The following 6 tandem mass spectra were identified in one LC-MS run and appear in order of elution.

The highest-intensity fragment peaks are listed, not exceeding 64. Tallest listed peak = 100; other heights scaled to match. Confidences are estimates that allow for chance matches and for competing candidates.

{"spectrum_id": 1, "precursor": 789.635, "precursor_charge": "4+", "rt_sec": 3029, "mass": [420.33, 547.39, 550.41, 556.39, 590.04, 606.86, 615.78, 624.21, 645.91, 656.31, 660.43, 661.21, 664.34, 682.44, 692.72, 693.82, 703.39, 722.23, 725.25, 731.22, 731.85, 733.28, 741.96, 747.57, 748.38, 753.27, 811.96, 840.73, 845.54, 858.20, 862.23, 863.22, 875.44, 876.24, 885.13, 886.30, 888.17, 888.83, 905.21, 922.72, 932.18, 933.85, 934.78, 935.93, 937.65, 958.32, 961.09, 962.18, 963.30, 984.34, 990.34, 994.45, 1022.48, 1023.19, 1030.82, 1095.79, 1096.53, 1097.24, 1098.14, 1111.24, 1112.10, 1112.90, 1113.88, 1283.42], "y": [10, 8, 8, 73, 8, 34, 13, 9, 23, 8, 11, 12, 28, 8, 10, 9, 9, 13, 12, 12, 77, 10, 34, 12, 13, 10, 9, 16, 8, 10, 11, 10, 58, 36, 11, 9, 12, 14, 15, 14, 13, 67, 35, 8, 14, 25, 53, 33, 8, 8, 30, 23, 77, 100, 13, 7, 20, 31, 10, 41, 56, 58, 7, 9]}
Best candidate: [+304.2054]-ALPNGRDALDGPSM[+15.9949]EAEPEYTFEGLR 90%
Modified residues: an iTRAQ 8-plex tag on the N-terminus and oxidation on M14
Calculated mass: 3154.5184 Da
Measured neutral mass: 3154.511 Da
Matched peaks: y6 (722.23), y9^2+ (556.39), y11^2+ (656.31), b8^2+ (550.41), b9^2+ (606.86), b10^2+ (664.34), b17^2+ (1023.19), y9-H2O^2+ (547.39), b4-H2O (682.44)

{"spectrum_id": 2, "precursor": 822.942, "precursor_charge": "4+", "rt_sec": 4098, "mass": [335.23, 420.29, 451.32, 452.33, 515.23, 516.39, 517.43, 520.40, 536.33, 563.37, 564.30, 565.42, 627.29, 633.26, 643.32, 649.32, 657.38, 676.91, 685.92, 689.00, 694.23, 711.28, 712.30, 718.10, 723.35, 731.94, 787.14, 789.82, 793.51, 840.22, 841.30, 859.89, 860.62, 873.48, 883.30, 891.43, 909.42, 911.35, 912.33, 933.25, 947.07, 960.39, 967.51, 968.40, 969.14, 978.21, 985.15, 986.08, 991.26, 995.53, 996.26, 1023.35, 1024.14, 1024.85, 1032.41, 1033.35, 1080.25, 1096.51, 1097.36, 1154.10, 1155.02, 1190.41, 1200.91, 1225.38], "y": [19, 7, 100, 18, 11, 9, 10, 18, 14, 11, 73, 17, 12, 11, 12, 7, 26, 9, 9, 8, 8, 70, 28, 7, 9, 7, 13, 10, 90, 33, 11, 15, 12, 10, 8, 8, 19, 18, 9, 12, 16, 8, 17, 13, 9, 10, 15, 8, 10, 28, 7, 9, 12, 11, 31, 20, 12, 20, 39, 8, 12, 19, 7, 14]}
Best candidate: [+304.2054]-DPATEGIVLIGEIGGHAEENAAEFLK[+304.2054] 99%
Modified residues: an iTRAQ 8-plex tag on the N-terminus and an iTRAQ 8-plex tag on K26
Calculated mass: 3287.7499 Da
Measured neutral mass: 3287.739 Da
Matched peaks: y1 (451.32), y2 (564.30), y3 (711.28), y4 (840.22), y5 (911.35), y7 (1096.51), b1 (420.29), b18^2+ (1032.41), b19^2+ (1097.36), b20^2+ (1154.10), y3-NH3 (694.23), a7 or y15^2+ (960.39), y8 or b22^2+ (1225.38), y1 iso1 (452.33), y2 iso1 (565.42), y3 iso1 (712.30), y4 iso1 (841.30), y5 iso1 (912.33)

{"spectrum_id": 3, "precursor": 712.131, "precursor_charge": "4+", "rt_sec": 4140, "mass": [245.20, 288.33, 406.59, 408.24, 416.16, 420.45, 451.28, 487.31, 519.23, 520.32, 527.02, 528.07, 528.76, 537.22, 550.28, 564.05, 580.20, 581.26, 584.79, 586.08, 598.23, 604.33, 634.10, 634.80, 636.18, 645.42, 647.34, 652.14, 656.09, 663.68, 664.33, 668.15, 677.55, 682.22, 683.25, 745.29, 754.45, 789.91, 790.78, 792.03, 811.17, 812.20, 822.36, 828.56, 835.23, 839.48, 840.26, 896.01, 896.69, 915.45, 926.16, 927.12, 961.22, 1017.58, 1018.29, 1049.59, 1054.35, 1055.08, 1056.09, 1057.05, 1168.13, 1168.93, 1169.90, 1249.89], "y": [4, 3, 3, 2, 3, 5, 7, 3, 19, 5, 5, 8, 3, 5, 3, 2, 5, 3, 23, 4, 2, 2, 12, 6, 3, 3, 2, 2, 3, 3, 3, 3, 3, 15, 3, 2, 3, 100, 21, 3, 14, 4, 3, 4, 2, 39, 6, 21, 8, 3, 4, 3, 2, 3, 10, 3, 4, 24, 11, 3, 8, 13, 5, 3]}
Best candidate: [+304.2054]-DVYEDELVPVFETVGRIYELR 99%
Modified residues: an iTRAQ 8-plex tag on the N-terminus
Calculated mass: 2844.4852 Da
Measured neutral mass: 2844.495 Da
Matched peaks: y4 (580.20), y13^2+ (789.91), y14^2+ (839.48), y15^2+ (896.01), y17^2+ (1018.29), b2 (519.23), b3 (682.22), b4 (811.17), b6 (1055.08), b6^2+ (528.07), b7^2+ (584.79), b3-H2O (664.33), b2 iso1 (520.32), b3 iso1 (683.25), b4 iso1 (812.20), b6 iso1 (1056.09)

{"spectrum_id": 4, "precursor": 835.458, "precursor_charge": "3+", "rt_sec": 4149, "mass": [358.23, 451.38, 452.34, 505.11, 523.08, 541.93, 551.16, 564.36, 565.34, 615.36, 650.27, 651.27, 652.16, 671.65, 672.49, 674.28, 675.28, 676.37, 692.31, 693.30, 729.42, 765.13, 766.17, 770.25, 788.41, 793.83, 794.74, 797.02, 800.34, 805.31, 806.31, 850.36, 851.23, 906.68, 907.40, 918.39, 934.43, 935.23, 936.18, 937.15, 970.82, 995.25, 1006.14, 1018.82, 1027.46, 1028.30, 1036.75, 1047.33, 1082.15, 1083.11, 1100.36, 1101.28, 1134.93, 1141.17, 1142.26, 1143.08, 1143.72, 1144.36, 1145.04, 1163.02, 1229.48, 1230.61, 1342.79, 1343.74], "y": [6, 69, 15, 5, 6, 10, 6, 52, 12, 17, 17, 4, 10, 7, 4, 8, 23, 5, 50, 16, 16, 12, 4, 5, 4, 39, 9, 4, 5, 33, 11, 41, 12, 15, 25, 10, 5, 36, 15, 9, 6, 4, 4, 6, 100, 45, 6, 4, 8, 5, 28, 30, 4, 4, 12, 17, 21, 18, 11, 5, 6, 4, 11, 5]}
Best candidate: [+42.0106]-MITSAAGIISLLDEEEPQLK[+304.2054] 90%
Modified residues: acetylation on the N-terminus and an iTRAQ 8-plex tag on K20
Calculated mass: 2503.3398 Da
Measured neutral mass: 2503.352 Da
Matched peaks: y1 (451.38), y2 (564.36), y3 (692.31), y5 (918.39), y6 (1047.33), b7 (674.28), b14^2+ (729.42), b15^2+ (793.83), b19^2+ (1027.46), y3-NH3 (675.28), b11-H2O^2+ (541.93), y1 iso1 (452.34), y2 iso1 (565.34), y3-NH3 iso1 (676.37), y3 iso1 (693.30)

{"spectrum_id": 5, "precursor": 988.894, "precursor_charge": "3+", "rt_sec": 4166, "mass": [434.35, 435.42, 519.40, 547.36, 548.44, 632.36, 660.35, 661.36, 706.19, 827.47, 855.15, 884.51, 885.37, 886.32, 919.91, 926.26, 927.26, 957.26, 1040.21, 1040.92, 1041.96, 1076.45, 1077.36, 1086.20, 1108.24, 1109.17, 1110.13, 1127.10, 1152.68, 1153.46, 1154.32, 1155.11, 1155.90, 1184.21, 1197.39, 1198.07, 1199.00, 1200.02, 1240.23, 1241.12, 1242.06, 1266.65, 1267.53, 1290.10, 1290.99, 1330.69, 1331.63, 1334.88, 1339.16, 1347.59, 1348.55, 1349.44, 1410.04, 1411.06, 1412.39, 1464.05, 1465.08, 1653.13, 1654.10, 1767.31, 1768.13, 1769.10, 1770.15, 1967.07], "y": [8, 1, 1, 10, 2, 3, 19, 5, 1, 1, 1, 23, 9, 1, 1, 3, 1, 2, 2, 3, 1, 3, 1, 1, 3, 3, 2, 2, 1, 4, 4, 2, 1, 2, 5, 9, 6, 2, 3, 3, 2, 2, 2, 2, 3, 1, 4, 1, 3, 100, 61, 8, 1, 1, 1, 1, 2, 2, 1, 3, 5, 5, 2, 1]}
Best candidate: [+304.2054]-ELIPAEEALRLLDAQLATGGIVDPR 99%
Modified residues: an iTRAQ 8-plex tag on the N-terminus
Calculated mass: 2963.6598 Da
Measured neutral mass: 2963.660 Da
Matched peaks: y22^2+ (1153.46), y24^2+ (1266.65), b1 (434.35), b2 (547.36), b3 (660.35), b13 (1768.13), b13^2+ (884.51), b16^2+ (1040.92), b17^2+ (1076.45), b21^2+ (1240.23), b23^2+ (1347.59), a3 (632.36), b1 iso1 (435.42), b2 iso1 (548.44), b3 iso1 (661.36), b13 iso1 (1769.10)

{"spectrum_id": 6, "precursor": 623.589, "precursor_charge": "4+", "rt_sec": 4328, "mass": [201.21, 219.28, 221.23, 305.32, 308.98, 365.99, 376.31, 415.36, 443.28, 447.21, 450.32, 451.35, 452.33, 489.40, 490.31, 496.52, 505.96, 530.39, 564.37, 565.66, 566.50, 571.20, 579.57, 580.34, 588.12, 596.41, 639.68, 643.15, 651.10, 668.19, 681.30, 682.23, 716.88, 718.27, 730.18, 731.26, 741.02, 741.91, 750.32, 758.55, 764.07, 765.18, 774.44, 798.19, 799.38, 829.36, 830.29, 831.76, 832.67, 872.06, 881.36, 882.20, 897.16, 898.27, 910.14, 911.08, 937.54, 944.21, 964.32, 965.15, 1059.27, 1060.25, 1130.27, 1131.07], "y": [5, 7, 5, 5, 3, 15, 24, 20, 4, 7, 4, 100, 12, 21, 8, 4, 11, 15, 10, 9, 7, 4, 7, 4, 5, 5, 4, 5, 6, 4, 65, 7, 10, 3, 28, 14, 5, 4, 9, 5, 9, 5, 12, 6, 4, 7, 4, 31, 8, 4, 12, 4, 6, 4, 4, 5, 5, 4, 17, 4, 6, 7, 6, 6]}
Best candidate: [+304.2054]-ALQLVDDAFGM[+15.9949]LM[+15.9949]EGLK[+304.2054] 99%
Modified residues: an iTRAQ 8-plex tag on the N-terminus, oxidation on M11, oxidation on M13 and an iTRAQ 8-plex tag on K17
Calculated mass: 2490.3323 Da
Measured neutral mass: 2490.327 Da
Matched peaks: y1 (451.35), y2 (564.37), y4 (750.32), y6^2+ (505.96), y9^2+ (681.30), y10^2+ (716.88), y11^2+ (774.44), y12^2+ (831.76), y13^2+ (881.36), b1 (376.31), b2 (489.40), b4^2+ (365.99), b5^2+ (415.36), b7^2+ (530.39), b8^2+ (565.66), b15^2+ (964.32), y1 iso1 (452.33), b2 iso1 (490.31)

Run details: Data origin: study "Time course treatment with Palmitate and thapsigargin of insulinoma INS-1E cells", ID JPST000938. Organism of origin: Rattus rattus. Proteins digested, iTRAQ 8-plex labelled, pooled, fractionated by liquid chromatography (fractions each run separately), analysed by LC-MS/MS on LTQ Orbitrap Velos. Sample details: material: INS-1E insulinoma cells; strain: INS-1E. The protease here was trypsin. These are CID spectra acquired on LTQ Orbitrap Velos. Fragments were measured at unit resolution, so match them within 0.5 m/z.